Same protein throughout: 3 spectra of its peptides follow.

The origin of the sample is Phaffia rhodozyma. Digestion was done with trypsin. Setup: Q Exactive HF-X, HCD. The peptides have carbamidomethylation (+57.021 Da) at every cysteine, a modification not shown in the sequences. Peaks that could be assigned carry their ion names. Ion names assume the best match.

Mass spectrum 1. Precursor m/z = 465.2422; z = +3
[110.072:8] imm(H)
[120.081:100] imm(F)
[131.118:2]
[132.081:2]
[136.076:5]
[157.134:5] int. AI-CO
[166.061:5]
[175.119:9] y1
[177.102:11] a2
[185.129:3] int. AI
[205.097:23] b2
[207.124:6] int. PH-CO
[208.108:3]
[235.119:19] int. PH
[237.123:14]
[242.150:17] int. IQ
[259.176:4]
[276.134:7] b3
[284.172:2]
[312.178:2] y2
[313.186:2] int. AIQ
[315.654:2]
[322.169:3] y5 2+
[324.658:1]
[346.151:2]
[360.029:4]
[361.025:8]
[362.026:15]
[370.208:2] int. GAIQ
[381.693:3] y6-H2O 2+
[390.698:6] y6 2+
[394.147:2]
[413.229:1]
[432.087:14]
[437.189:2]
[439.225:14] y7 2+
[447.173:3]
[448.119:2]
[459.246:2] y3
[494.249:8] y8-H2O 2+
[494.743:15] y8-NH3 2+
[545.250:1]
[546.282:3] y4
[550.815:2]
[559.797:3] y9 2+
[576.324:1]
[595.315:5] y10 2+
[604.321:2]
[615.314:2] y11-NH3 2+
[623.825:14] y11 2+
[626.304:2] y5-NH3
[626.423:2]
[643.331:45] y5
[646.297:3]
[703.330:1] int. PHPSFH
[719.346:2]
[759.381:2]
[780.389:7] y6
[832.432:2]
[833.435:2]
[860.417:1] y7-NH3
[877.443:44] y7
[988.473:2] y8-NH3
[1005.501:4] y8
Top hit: FGAIQPHPSFHR (prob. 0.99)

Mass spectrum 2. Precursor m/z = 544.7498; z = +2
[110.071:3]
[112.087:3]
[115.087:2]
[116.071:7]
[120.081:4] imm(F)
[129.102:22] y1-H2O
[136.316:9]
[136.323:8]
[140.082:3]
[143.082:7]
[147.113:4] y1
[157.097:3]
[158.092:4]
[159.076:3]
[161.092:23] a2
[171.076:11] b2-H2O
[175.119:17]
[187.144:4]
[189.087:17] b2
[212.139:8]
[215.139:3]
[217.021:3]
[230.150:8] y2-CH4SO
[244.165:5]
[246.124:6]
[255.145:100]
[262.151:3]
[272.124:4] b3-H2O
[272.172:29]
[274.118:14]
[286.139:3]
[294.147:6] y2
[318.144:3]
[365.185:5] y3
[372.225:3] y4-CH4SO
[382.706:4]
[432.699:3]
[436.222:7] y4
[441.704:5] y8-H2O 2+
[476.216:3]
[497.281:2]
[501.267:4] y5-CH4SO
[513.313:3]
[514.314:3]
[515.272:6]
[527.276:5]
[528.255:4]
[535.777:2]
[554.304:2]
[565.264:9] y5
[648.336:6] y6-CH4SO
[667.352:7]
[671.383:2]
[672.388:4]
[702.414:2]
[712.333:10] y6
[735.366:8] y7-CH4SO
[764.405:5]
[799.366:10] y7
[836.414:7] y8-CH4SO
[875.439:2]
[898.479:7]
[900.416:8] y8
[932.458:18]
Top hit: TSTSFEAAM(ox)K (prob. 0.99)

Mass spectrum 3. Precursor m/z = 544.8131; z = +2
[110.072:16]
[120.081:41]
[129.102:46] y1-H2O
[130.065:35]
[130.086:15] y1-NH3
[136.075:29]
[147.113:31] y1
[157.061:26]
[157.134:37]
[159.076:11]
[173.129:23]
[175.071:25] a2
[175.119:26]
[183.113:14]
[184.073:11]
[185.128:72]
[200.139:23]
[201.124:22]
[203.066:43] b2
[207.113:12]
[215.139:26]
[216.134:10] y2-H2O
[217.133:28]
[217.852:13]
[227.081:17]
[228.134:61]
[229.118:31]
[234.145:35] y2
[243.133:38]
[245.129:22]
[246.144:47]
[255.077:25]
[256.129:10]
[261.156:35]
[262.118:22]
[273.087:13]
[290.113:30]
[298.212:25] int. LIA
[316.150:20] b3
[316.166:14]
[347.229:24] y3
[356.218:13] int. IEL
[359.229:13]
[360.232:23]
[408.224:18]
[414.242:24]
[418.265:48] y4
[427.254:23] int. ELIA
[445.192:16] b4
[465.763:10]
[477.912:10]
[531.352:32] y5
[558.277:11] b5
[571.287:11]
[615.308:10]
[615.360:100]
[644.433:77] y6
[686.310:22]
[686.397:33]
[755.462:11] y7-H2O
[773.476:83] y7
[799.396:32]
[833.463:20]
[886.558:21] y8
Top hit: SDIELIALSK (prob. 0.99)
Probably mixed in: TGPFAPFPVR (2+, m/z 544.80): b2 159.076, y1 175.119, b3 256.129, b6 571.287, y5 615.360, y6 686.397, y7 833.463

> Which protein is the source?
Ammonium-dependent carbamoyl phosphate synthetase (A0A0F7SR08).